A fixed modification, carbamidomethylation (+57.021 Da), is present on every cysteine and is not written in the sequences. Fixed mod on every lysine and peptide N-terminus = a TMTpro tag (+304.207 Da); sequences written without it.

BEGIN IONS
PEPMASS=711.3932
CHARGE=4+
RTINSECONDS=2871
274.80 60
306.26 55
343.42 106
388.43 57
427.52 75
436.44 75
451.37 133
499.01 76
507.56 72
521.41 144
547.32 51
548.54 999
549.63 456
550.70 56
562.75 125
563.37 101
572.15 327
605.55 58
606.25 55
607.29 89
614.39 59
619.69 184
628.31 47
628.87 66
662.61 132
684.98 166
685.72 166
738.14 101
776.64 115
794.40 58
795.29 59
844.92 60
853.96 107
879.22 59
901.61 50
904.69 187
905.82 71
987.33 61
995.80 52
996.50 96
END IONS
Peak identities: y1 (451.37), y2 (548.54), y3 (685.72), y3++ (343.42), y5 (853.96), y5++ (427.52), y9++ (607.29), y11++ (738.14), y14++ (901.61), b1 (436.44), b3 (662.61), b4 (776.64), b5 (904.69), b7++ (572.15), b9++ (684.98), b12++ (844.92), b15++ (995.80), b8-H2O++ (619.69), b13-H2O++ (879.22), a2 or b6++ (521.41), y2 M+1 (549.63), b5 M+1 (905.82)
Putative peptide: MLINQHTLIFDGSTNPAHPK [99%]
Modifications: only the fixed ones; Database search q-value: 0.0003; Protein: [Pyruvate dehydrogenase (acetyl-transferring)] kinase isozyme 2, mitochondrial (Pdk2, Q9JK42); Organism: Mus musculus; Order not fixed by the main ion series: F10-D11, S13-N15, P16-A17

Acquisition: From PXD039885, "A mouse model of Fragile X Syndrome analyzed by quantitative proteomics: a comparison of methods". The sample derives from Mus musculus. The protease here was trypsin. Acquired on Orbitrap Eclipse with HCD. The fragment scans are low resolution (about ±0.5 m/z).